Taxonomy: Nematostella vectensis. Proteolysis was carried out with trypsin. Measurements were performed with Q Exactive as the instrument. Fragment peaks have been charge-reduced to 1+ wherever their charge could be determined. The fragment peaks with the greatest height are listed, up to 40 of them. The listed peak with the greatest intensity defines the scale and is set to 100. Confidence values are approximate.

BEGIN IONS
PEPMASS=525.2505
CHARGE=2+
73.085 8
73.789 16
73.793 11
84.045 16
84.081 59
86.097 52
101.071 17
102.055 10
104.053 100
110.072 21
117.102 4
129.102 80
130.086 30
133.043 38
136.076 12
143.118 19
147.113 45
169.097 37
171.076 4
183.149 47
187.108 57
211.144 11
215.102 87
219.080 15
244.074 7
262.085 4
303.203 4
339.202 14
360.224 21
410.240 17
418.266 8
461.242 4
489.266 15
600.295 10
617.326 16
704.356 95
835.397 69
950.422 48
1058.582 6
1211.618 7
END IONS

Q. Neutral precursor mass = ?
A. First m/z − 1.00728, then × 2: 1048.486 Da.

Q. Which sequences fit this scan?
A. VDMSQEGGVK
Match probability: 0.99
Other candidates: none close

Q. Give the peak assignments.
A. 84.045 [imm(E-H2O)]; 84.081 [imm(K-NH3)]; 101.071 [imm(Q)]; 102.055 [imm(E)]; 104.053 [imm(M)]; 129.102 [y1-H2O]; 130.086 [y1-NH3]; 147.113 [y1]; 187.108 [a2]; 215.102 [b2]; 219.080 [int. MS]; 303.203 [y3]; 360.224 [y4]; 489.266 [y5]; 600.295 [y6-NH3]; 617.326 [y6]; 704.356 [y7]; 835.397 [y8]; 950.422 [y9]

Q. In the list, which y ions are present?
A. y1, y3, y4, y5, y6, y7, y8 and y9.

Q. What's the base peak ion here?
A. m/z 104.053 corresponds to imm(M), i.e. the immonium ion of methionine.

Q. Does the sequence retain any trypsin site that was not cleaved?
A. None were missed.

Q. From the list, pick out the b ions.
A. b2.